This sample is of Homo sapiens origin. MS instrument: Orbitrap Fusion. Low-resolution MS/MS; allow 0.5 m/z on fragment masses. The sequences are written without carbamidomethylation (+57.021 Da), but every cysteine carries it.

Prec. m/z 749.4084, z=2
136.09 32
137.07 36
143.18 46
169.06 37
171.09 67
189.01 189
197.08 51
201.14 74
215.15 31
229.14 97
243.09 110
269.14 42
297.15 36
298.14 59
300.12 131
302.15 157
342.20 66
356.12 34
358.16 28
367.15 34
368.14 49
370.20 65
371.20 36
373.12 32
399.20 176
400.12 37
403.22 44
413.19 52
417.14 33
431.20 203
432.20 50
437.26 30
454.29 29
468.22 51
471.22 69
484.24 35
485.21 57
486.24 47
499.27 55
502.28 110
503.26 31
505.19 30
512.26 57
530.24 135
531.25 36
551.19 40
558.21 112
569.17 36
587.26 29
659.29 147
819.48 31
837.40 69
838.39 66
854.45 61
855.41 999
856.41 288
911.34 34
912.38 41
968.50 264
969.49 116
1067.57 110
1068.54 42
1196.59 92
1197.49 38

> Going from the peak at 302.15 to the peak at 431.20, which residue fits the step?
Peak-to-peak difference 129.05; matches glutamate (E), residue mass 129.04.

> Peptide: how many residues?
It contains 14 residues.

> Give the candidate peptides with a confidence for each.
MGLEVIPVTSTTNK[+8.0142], probability 0.99

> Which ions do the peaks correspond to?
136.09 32 unassigned
137.07 36 y1-18
143.18 46 unassigned
169.06 37 unassigned
171.09 67 b2-18
189.01 189 b2
197.08 51 unassigned
201.14 74 unassigned
215.15 31 unassigned
229.14 97 unassigned
243.09 110 unassigned
269.14 42 y2
297.15 36 unassigned
298.14 59 unassigned
300.12 131 unassigned
302.15 157 b3
342.20 66 unassigned
356.12 34 unassigned
358.16 28 unassigned
367.15 34 unassigned
368.14 49 unassigned
370.20 65 y3
371.20 36 unassigned
373.12 32 unassigned
399.20 176 unassigned
400.12 37 unassigned
403.22 44 a4
413.19 52 b4-18
417.14 33 unassigned
431.20 203 b4
432.20 50 b4 M+1
437.26 30 unassigned
454.29 29 y4-17
468.22 51 unassigned
471.22 69 y4
484.24 35 unassigned
485.21 57 unassigned
486.24 47 unassigned
499.27 55 unassigned
502.28 110 a5
503.26 31 unassigned
505.19 30 unassigned
512.26 57 b5-18
530.24 135 b5
531.25 36 b5 M+1
551.19 40 unassigned
558.21 112 y5
569.17 36 unassigned
587.26 29 unassigned
659.29 147 y6
819.48 31 unassigned
837.40 69 y8-18
838.39 66 unassigned
854.45 61 unassigned
855.41 999 y8
856.41 288 y8 M+1
911.34 34 unassigned
912.38 41 unassigned
968.50 264 y9
969.49 116 y9 M+1
1067.57 110 y10
1068.54 42 y10 M+1
1196.59 92 y11
1197.49 38 y11 M+1

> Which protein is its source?
Pre-mRNA 3'-end-processing factor FIP1 (FIP1L1, Q6UN15), residues 197 to 210.